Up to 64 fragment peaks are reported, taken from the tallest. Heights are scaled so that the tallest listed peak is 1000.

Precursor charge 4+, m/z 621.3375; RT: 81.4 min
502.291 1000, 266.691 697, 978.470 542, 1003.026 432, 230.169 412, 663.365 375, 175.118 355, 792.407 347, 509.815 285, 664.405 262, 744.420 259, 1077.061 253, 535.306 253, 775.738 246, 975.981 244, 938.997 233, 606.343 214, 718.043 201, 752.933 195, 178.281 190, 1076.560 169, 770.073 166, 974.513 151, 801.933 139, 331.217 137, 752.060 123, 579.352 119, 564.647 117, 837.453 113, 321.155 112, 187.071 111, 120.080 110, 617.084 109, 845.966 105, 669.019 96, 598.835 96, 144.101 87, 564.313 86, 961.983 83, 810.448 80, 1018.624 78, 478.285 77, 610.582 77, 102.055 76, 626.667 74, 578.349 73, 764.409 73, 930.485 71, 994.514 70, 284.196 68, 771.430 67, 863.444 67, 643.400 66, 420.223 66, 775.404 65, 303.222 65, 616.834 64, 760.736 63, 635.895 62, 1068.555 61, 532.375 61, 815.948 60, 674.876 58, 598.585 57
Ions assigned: imm(E) at 102.06, imm(F) at 120.08, y1 at 175.12, int. GE at 187.07, intact tag at 230.17, y2 2+ at 266.69, a1 at 303.22, b1 at 331.22, b2 at 478.29, y10 3+ at 502.29, y6 2+ at 509.82, y2 at 532.38, b3 at 535.31, y12 3+ at 564.31, y12 3+ isotope at 564.65, a4 at 578.35, y7-NH3 2+ at 579.35, b4 at 606.34, prec-H2O 4+ at 616.83, prec-NH3 4+ at 617.08, y8-NH3 2+ at 635.90, b5 at 663.37, y9-NH3 2+ at 664.41, y16 3+ at 669.02, y17 3+ at 718.04, y10-NH3 2+ at 744.42, y10 2+ at 752.93, a6 at 764.41, b17 3+ at 770.07, b6 at 792.41, y11-NH3 2+ at 801.93, y11 2+ at 810.45, y12-NH3 2+ at 837.45, y12 2+ at 845.97, b7 at 863.44, y14-NH3 2+ at 930.49, y14 2+ at 939.00, y15 2+ at 974.51, b16 2+ at 975.98, b8 at 978.47, y16-NH3 2+ at 994.51, y16 2+ at 1003.03, y6 at 1018.62, y17 2+ at 1076.56, y17 2+ isotope at 1077.06
Candidate sequences:
- [TMT6plex]-TFGAGEADC[Carbamidomethyl]GLRPLFEK[TMT6plex]R (very strong)
Elemental formula: C104[13C]8H178N28[15N]2O31S | Calculated mass: 2481.3204 Da | Precursor mass error: +0.2 ppm | Explained intensity: 84% | Protein match: Prothrombin (F2, A0A8C0SEK6) | Residues: 327-344 | Measured neutral mass: 2481.321 Da | Order not shown by the fragments: C9-R12, P13-E16

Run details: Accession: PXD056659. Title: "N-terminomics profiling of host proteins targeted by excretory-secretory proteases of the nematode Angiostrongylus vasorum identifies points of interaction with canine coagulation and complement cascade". Organisms in this study: Canis lupus familiaris and Angiostrongylus vasorum. Sample details: material: serum; health: healthy; tmt channels: Angiostrongylus vasorum ESP-treated and PBS control, 5 dogs each; extract: post-polymer N-terminal peptides (TAILS). Digestion was done with trypsin. Mass spectrometer Orbitrap Fusion Lumos, fragmentation HCD.